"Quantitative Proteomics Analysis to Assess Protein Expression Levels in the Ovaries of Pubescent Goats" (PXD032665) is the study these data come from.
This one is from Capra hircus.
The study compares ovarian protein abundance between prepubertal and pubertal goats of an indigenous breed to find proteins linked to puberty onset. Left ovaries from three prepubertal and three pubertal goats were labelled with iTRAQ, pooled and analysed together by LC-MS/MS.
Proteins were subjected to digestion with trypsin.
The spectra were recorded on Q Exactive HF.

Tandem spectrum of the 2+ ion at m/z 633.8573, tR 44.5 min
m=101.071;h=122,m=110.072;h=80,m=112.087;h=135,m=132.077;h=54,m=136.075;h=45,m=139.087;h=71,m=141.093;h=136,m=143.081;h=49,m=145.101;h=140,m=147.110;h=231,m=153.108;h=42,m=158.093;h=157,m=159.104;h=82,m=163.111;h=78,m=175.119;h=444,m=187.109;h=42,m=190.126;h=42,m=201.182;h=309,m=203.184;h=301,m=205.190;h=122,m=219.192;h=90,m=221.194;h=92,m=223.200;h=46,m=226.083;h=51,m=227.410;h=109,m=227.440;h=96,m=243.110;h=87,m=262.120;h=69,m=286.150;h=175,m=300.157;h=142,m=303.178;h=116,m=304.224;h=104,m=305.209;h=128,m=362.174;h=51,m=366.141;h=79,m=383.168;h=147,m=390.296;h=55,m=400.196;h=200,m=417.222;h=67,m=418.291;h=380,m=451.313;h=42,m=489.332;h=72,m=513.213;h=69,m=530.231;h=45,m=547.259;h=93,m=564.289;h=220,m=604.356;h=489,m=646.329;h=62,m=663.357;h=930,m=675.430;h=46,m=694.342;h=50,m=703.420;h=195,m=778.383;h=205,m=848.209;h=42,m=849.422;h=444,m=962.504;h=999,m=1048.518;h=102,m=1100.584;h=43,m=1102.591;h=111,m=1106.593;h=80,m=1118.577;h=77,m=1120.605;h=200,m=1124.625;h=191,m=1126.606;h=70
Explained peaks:
  175.119 y1+
  303.178 y2+
  417.222 y3+
  564.289 y4+
  663.357 y5+
  778.383 y6+
  849.422 y7+
  418.291 b1+
  489.332 b2+
  604.356 b3+
  703.420 b4+
  158.093 y1-NH3+
  286.150 y2-NH3+
  400.196 y3-NH3+
  547.259 y4-NH3+
  646.329 y5-NH3+
  390.296 a1+
  675.430 a4+
  243.110 NQ internal
  262.120 FN internal
  362.174 DVF internal
  101.071 imm. Q
  112.087 imm. R-NH3
Interpretation: [iTRAQ8plex]-LADVFNQR, confident, 99%
Elemental formula: C49[13C]7H91N16[15N]O16; Calculated monoisotopic mass: 1265.7035 Da; Precursor error: -2.7 ppm; Cleavages seen: 7 of 7; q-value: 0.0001; Source protein: Polyribonucleotide 5'-hydroxyl-kinase Clp1 (CLP1, A0A8C2QZ72); Position in protein: 288-295; Species: Capra hircus